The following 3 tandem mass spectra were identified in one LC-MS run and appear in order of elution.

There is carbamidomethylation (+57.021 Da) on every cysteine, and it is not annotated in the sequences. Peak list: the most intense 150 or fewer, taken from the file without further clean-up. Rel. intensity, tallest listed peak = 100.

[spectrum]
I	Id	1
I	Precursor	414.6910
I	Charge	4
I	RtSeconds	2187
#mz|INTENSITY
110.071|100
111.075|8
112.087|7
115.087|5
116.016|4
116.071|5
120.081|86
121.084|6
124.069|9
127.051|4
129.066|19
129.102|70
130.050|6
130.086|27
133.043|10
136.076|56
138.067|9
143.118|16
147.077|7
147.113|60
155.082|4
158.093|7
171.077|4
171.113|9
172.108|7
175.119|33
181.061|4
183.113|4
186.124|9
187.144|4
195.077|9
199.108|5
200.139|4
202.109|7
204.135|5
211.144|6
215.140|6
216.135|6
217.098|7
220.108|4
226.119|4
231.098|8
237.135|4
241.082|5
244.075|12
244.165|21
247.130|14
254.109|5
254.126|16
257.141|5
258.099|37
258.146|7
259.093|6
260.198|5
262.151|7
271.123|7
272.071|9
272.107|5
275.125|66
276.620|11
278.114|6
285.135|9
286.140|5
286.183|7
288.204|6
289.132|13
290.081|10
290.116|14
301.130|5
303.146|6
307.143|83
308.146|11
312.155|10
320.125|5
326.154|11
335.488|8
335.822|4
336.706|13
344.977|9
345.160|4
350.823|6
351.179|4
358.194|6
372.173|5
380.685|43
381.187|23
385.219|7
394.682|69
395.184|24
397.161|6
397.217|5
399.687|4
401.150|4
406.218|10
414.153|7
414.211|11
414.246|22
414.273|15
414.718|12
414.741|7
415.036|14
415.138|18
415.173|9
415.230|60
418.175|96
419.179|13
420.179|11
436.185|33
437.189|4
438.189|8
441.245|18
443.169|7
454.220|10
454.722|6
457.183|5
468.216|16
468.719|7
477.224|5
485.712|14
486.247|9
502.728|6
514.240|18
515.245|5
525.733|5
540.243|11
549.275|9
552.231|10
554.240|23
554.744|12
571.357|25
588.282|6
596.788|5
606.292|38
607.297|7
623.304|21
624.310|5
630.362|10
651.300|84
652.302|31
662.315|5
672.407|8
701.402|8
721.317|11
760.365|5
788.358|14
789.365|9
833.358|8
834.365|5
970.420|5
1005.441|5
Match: HHYNVHFN(deam)GLECK
Certainty: 0.99
Monoisotopic mass: 1654.7311 Da; Species: Homo sapiens; Measured neutral mass: 1654.735 Da; Order taken from the database: none
Assigned peaks: imm(H) (110.071), imm(H) M+1 (111.075), imm(F) (120.081), imm(F) M+1 (121.084), y1-H2O (129.102), y1-NH3 (130.086), imm(C(cam)) (133.043), imm(Y) (136.076), b2++ (138.067), internal-GL-CO (143.118), y1 (147.113), internal-GL (171.113), internal-VH (237.135), a2 (247.130), internal-HF-CO (257.141), internal-EC-H2O (272.071), b2 (275.125), b4++ (276.620), internal-YN (278.114), internal-HF (285.135), internal-N(deam)GL (286.140), y2-H2O (289.132), internal-EC (290.081), y2-NH3 (290.116), internal-HY (301.130), y2 (307.143), y2 M+1 (308.146), internal-FN(deam)G (320.125), b5++ (326.154), b8+++ (350.823), internal-NVH (351.179), b6++ (394.682), b6++ M+1 (395.184), internal-HYN (415.173), y3-H2O (418.175), y3-H2O M+1 (419.179), y3 (436.185), y3 M+1 (437.189), b3 (438.189), internal-HFN(deam)G (457.183), b7++ (468.216), b7++ M+1 (468.719), internal-HYNV (514.240), internal-HYNV M+1 (515.245), b8++ (525.733), y4 (549.275), b4 (552.231), b9++ (554.240), b9++ M+1 (554.744), y5-H2O (588.282), y5 (606.292), y5 M+1 (607.297), a5 (623.304), a5 M+1 (624.310), b5 (651.300), b5 M+1 (652.302), y6 (721.317), a6 (760.365), b6 (788.358), b6 M+1 (789.365), y8 (1005.441)

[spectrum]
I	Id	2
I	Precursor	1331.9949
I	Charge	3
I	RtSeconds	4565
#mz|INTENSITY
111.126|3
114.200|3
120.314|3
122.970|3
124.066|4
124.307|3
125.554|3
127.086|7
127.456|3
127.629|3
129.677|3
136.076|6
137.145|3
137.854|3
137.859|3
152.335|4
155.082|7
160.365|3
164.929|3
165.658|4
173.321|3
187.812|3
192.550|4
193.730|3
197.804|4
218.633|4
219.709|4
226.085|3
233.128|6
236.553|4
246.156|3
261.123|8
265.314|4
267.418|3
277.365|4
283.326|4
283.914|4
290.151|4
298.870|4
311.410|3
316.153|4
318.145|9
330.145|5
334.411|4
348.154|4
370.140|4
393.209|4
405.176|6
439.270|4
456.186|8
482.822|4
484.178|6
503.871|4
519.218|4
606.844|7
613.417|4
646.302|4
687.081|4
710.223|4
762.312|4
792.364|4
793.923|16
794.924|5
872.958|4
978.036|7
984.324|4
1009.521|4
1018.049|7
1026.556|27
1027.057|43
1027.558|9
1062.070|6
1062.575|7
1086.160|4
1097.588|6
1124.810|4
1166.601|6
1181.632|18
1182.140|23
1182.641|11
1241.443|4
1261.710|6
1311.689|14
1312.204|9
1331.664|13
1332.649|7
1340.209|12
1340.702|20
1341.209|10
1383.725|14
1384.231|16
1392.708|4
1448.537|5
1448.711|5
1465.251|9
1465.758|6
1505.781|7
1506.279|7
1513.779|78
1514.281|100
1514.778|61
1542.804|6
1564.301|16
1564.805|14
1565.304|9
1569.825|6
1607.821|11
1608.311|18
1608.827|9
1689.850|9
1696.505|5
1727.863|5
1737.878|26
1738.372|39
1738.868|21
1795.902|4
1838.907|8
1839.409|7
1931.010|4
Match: GPYSNPYSTPYSGPYPAAAPPLSAPNYPTISRPLICR at M+1
Certainty: 0.90
Monoisotopic mass: 3991.9567 Da; Species: Homo sapiens; Measured neutral mass: 3992.963 Da (M+1 peak); Order taken from the database: G1-P2, P6-Y7, P14-Y15, P16-A17, P21-L22, S23-A24, P25-Y27, P28-R37
Assigned peaks: a2 (127.086), imm(Y) (136.076), b2 (155.082), internal-PY-CO (233.128), internal-PY (261.123), a3 (290.151), b3 (318.145), internal-PYS-H2O (330.145), internal-PYS (348.154), b4 (405.176), b5 (519.218), y10++ (606.844), b7-NH3 (762.312), y13++ (793.923), y15++ (872.958), y17++ (978.036), y18-NH3++ (1018.049), y18++ (1026.556), y18++ M+1 (1027.057), y18++ M+2 (1027.558), y19++ (1062.070), y19++ M+1 (1062.575), y20++ (1097.588), y22++ (1181.632), y22++ M+1 (1182.140), y22++ M+2 (1182.641), y24++ (1311.689), precursor+++ (1331.664), y25++ (1340.209), y25++ M+1 (1340.702), y25++ M+2 (1341.209), y26++ (1383.725), y26++ M+1 (1384.231), y27++ (1465.251), y27++ M+1 (1465.758), y28++ (1513.779), y28++ M+1 (1514.281), y28++ M+2 (1514.778), y29++ (1564.301), y29++ M+1 (1564.805), y29++ M+2 (1565.304), y13-NH3 (1569.825), y30++ (1607.821), y30++ M+1 (1608.311), y30++ M+2 (1608.827), y15-NH3 (1727.863), y32++ (1737.878), y32++ M+1 (1738.372), y32++ M+2 (1738.868)

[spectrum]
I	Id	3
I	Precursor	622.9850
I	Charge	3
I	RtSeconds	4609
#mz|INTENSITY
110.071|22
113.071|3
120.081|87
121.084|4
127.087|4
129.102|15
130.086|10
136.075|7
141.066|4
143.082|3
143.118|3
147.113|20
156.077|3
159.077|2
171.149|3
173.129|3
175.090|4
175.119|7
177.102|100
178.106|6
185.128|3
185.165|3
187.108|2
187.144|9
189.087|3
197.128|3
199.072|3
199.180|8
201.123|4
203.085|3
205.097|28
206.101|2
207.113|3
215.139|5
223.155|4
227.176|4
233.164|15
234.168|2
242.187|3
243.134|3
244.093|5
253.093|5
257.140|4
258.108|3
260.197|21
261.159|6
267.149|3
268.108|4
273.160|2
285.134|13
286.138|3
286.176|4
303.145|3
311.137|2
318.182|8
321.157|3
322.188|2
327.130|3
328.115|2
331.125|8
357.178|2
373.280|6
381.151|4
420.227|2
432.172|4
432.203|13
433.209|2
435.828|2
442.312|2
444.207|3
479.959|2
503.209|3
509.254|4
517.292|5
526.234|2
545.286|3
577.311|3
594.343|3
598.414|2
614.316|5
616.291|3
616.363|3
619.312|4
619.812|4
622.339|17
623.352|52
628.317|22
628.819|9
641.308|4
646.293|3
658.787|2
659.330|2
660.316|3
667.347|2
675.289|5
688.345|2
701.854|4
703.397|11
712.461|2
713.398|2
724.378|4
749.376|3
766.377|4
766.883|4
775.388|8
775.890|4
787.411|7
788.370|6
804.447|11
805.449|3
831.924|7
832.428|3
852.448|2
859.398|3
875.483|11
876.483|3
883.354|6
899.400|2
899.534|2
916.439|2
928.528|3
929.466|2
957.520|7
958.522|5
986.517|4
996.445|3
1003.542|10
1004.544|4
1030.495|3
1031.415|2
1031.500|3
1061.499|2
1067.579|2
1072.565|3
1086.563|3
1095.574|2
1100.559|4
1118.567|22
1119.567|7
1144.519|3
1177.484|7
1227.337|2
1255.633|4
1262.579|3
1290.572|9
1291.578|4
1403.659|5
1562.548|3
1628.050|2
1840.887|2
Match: GFLFFHN(deam)QATSNEIIK
Certainty: 0.95
Monoisotopic mass: 1865.9312 Da; Species: Homo sapiens; Measured neutral mass: 1865.933 Da; Order taken from the database: G1-F2, N12-E13
Assigned peaks: imm(H) (110.071), imm(F) (120.081), imm(F) M+1 (121.084), y1-H2O (129.102), y1-NH3 (130.086), y1 (147.113), a2 (177.102), a2 M+1 (178.106), y3++ (187.144), internal-TS (189.087), internal-II-CO (199.180), b2 (205.097), b2 M+1 (206.101), internal-EI-CO (215.139), internal-II (227.176), internal-FL-CO (233.164), internal-FL-CO M+1 (234.168), y2-H2O (242.187), internal-EI (243.134), internal-N(deam)Q (244.093), internal-HN(deam) (253.093), internal-FH-CO (257.140), y2 (260.197), internal-FL (261.159), internal-FH (285.134), internal-FH M+1 (286.138), b3 (318.182), internal-SNE (331.125), internal-NEI (357.178), y3 (373.280), internal-HN(deam)Q (381.151), internal-TSNE (432.172), internal-FFH (432.203), internal-FFH M+1 (433.209), internal-SNEI (444.207), internal-LFFH (545.286), y5 (616.363), y11-H2O++ (619.312), y11-H2O++ M+1 (619.812), y11++ (628.317), y11++ M+1 (628.819), y12++ (701.854), y6 (703.397), b6 (749.376), y13-H2O++ (766.377), y13-H2O++ M+1 (766.883), y13++ (775.388), y13++ M+1 (775.890), y7 (804.447), y7 M+1 (805.449), y14++ (831.924), y14++ M+1 (832.428), y8 (875.483), y8 M+1 (876.483), y9-NH3 (986.517), y9 (1003.542), y9 M+1 (1004.544), y10-H2O (1100.559), y10 (1118.567), y10 M+1 (1119.567), y11 (1255.633)

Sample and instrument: Biological source: Homo sapiens. Recorded for this sample: clinical group: histologically normal; time: adult; material: testis; extract: SDS-PAGE gel protein fractionation; method: gel fractionation, LTQ Orbitrap Elite; fraction: 14. The digestion used trypsin. Fragmentation was carried out by HCD.